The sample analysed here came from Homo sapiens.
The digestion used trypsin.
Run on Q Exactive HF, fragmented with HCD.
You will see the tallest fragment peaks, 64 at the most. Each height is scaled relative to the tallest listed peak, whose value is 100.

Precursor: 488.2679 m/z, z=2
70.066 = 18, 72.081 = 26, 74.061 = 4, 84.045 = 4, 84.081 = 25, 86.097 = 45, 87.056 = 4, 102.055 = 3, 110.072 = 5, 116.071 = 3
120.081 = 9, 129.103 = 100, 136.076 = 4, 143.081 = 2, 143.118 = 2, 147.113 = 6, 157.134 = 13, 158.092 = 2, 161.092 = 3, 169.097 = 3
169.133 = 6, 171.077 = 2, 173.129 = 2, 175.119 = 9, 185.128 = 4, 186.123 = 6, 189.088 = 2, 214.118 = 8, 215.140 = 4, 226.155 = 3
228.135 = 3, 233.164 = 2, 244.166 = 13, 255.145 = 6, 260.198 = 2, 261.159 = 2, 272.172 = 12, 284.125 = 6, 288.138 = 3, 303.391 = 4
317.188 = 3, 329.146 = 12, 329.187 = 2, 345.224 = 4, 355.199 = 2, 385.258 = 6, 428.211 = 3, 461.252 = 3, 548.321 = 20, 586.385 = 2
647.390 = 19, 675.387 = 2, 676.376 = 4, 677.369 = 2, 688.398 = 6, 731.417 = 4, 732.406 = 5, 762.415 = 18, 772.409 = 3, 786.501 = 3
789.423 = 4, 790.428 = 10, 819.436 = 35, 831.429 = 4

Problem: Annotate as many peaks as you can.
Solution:
m/z 175.119: y1 +R
m/z 272.172: y2 +P
m/z 385.258: y3 +I
m/z 548.321: y4 +Y
m/z 647.390: y5 +V
m/z 762.415: y6 +D
m/z 819.436: y7 +G
m/z 214.118: b2 +(+57.02)-VG
m/z 329.146: b3 +D
m/z 428.211: b4 +V
m/z 158.092: y1-17
m/z 255.145: y2-17
m/z 129.103: a1
m/z 186.123: a2
m/z 70.066: Imm-P
m/z 72.081: Imm-V
m/z 86.097: Imm-L/I
m/z 136.076: Imm-Y

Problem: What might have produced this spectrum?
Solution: (+57.02)-VGDVYIPR
ID confidence: fairly high

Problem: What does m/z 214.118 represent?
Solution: The ion at m/z 214.118 is b2, corresponding to the first 2 residues (VG), charge 1+.

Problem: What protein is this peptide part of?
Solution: Serine/arginine-rich splicing factor 2 (SRSF2, Q01130), residues 40 to 47; number of other genes with the same peptide: 1.

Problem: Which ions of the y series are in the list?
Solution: y1, y2, y3, y4, y5, y6 and y7.